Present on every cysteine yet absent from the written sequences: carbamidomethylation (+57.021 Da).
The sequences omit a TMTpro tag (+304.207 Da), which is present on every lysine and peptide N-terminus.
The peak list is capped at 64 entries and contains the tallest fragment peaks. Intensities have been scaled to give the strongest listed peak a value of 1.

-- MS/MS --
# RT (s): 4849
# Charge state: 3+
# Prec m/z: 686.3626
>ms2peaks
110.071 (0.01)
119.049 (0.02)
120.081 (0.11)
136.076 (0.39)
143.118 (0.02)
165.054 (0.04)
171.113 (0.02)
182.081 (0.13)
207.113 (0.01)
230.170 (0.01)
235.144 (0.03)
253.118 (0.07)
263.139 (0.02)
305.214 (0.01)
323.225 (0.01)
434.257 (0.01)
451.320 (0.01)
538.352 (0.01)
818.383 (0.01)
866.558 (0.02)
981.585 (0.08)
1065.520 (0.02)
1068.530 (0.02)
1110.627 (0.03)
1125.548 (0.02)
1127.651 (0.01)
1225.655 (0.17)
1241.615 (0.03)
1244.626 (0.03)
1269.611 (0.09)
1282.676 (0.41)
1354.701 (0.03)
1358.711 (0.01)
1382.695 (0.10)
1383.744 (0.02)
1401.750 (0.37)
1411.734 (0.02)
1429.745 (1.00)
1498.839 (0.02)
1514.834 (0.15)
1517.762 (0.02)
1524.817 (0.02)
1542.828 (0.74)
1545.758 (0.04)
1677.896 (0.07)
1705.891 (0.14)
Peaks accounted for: 182.081 y1 | 253.118 y2 | 434.257 b1 | 866.558 b2 | 981.585 b3 | 1110.627 b4 | 1225.655 b5 | 1282.676 b6 | 1429.745 b7 | 1542.828 b8 | 1705.891 b9 | 1411.734 b7-H2O | 1524.817 b8-H2O | 1401.750 a7 | 1514.834 a8 | 1677.896 a9 | 143.118 int VA-CO | 171.113 int VA | 235.144 int YV-CO | 263.139 int YV | 120.081 imm. F | 136.076 imm. Y | 305.214 intact tag
Top hit: EKDEDGFLYVAY [99%]
Modifications: only the fixed ones; Formula: C83[13C]14H143N15[15N]4O29; Theoretical neutral mass: 2056.0650 Da; Intensity explained: 87%; Bond coverage: 11 of 11; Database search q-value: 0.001; Neutral mass: 2056.066 Da; Order not shown by the fragments: none

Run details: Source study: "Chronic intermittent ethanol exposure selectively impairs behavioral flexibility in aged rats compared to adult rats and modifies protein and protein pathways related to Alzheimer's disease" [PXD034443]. The sample was prepared from Rattus norvegicus. Recorded for this sample: material: hippocampus; time: aged (70 weeks old at start); tmt mix: ethanol gavage and water gavage rats; fraction: 19. The peptides come from proteins digested with trypsin. Source instrument: Q Exactive HF.